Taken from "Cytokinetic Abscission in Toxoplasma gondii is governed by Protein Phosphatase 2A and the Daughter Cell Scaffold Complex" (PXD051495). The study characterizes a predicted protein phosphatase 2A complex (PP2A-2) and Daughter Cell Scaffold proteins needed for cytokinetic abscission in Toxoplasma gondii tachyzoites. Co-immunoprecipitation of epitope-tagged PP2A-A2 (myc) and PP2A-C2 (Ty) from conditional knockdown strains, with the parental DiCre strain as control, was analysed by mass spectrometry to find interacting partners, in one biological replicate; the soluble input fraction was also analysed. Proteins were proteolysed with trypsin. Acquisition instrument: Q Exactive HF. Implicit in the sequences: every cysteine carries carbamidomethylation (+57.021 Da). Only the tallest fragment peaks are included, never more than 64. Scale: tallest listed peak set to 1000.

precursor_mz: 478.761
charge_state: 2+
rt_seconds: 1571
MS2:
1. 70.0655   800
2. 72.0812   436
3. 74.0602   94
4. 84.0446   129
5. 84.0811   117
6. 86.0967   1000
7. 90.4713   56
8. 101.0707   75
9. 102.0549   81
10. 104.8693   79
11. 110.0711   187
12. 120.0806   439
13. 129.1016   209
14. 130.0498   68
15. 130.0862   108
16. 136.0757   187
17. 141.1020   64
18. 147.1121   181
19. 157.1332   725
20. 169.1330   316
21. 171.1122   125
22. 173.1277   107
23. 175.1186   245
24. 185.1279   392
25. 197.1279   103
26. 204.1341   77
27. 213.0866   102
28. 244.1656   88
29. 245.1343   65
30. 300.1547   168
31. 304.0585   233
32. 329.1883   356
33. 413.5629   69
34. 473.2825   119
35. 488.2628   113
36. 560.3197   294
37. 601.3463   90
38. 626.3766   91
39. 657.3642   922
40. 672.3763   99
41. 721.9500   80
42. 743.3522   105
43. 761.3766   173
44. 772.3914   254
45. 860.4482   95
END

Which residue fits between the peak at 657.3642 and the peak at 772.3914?
The spacing comes out at 115.0272. That corresponds to aspartate (D), residue mass 115.0269.

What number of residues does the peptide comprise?
Residue count: 9.

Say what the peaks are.
P immonium = 70.0655 | L/I immonium = 86.0967 | a2 = 157.1332 | y1 = 175.1186 | b2 = 185.1279 | DP internal = 213.0866 | b3 = 300.1547 | y6(2+) = 329.1883 | y4 = 473.2825 | y5 = 560.3197 | y6 = 657.3642 | y7 = 772.3914

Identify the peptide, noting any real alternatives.
ALDPSALNR, 0.99

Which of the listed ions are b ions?
b2 and b3.

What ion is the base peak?
That's L/I immonium at m/z 86.0967, in other words the immonium ion of leucine or isoleucine.